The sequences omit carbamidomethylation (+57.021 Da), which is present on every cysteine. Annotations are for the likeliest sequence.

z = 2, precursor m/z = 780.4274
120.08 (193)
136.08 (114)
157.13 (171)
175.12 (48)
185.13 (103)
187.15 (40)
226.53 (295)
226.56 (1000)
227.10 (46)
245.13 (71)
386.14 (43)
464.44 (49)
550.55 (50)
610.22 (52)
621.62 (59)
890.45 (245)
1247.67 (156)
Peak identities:
- 120.08: Imm-F
- 157.13: a2
- 185.13: b2
- 890.45: y8
- 1247.67: y11
Call: ALQPFLPEIGEFAK [60%] or none of these [40%]

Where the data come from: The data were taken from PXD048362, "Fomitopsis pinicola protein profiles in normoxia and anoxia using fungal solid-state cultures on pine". Sample organism: Fomitopsis pinicola. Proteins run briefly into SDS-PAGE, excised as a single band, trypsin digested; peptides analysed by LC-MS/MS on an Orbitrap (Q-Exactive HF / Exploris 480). Digestion enzyme: trypsin. Spectra from Orbitrap Exploris 480.